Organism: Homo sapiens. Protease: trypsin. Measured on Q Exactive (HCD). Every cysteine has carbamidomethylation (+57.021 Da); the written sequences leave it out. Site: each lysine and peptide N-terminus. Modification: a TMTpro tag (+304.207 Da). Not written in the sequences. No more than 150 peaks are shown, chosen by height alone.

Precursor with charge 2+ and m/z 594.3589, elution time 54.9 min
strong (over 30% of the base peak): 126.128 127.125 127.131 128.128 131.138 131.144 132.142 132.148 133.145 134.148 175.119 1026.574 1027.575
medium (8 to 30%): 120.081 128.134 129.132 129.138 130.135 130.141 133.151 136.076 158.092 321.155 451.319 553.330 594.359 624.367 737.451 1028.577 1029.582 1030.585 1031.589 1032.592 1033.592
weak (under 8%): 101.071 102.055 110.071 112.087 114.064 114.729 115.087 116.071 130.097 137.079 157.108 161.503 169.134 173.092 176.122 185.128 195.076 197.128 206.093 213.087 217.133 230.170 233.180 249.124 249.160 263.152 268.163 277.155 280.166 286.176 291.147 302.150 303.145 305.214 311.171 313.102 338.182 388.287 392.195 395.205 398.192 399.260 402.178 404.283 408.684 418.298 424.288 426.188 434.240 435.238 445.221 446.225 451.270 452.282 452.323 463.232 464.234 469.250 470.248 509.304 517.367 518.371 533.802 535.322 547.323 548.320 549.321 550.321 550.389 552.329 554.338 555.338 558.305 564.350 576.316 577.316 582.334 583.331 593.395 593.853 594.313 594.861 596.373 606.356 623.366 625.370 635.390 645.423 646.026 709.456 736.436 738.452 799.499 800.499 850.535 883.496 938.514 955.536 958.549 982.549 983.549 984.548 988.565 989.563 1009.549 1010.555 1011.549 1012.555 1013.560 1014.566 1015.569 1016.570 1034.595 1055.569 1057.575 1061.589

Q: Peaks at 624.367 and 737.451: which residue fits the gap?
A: A residue mass of 113.084, that of leucine or isoleucine (L/I), matches the observed gap of 113.084.

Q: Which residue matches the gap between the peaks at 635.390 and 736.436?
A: Gap 101.046: threonine (T), residue mass 101.048.

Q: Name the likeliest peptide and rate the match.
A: FTAILYR
How sure: 99%
Competing matches: none

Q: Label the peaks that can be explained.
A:
112.087,immonium R-17
120.081,immonium F
126.128,reporter
127.125,reporter
127.131,reporter
128.128,reporter
128.134,reporter
129.132,reporter
129.138,reporter
130.135,reporter
130.141,reporter
131.138,reporter
131.144,reporter
132.142,reporter
132.148,reporter
133.145,reporter
133.151,reporter
134.148,reporter
136.076,immonium Y
137.079,immonium Y iso1
157.108,y1-18
158.092,y1-17
175.119,y1
176.122,y1 iso1
268.163,int TAI-18
286.176,int TAI
305.214,tag ion
321.155,y2-17
338.182,y2
399.260,int TAIL
424.288,a1
434.240,y3-17
451.270,y3
452.282,b1
535.322,b2-18
547.323,y4-17
553.330,b2
554.338,b2 iso1
564.350,y4
594.359,precursor(2+)
594.861,precursor(2+) iso1
596.373,a3
606.356,b3-18
624.367,b3
625.370,b3 iso1
635.390,y5
709.456,a4
736.436,y6
737.451,b4
738.452,b4 iso1
850.535,b5

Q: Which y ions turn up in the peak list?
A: y1, y2, y3, y4, y5 and y6.

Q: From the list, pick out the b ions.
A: b1, b2, b3, b4 and b5.

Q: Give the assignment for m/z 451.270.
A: Ion y3 is the peak at m/z 451.270: the last 3 residues (LYR), charge 1+.

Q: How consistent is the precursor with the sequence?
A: The error is -0.2 ppm, given a calculated m/z of 594.3590.